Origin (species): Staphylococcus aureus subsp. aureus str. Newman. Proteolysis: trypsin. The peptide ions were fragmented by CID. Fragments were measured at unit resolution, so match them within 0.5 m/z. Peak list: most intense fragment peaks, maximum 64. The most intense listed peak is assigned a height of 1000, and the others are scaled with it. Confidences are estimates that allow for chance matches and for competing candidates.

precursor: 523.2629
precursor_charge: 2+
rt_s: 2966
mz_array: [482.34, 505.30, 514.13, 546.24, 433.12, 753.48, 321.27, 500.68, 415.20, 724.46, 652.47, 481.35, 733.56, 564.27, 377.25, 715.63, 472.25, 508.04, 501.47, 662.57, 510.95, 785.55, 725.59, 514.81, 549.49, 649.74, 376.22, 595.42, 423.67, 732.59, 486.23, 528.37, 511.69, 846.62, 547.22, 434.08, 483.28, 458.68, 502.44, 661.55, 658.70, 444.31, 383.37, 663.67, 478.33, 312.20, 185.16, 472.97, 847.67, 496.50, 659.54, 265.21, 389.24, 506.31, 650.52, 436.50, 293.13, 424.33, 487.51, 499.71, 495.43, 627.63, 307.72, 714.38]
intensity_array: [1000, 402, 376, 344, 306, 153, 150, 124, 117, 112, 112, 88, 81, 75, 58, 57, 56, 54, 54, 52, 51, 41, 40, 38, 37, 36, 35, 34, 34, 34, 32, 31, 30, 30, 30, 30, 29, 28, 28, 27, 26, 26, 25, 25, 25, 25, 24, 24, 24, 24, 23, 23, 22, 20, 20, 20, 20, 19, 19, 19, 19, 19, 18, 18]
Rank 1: EYTGLPAER(+10.01)
ID confidence: 99%
Other possibilities: none
Mods: a heavy SILAC label on R9 | Molecular formula: C39[13C]6H70N8[15N]4O16 | Theoretical neutral mass: 1044.5115 Da | Mass error: -0.3 ppm | Bond coverage: 7 of 8 | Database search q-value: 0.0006 | From protein: L-lactate dehydrogenase 2 (ldh2, A6QK89) | Measured neutral mass: 1044.511 Da | Order not shown by the fragments: E1-Y2
Peaks accounted for: [(185.16, "y1"), (265.21, "a2"), (376.22, "b3-H2O"), (433.12, "b4-H2O"), (434.08, "b4-H2O isotope"), (482.34, "y4"), (483.28, "y4 isotope"), (514.13, "precursor-H2O^2+"), (546.24, "b5-H2O"), (547.22, "b5-H2O isotope"), (564.27, "b5"), (595.42, "y5"), (652.47, "y6"), (661.55, "b6"), (732.59, "b7"), (753.48, "y7")]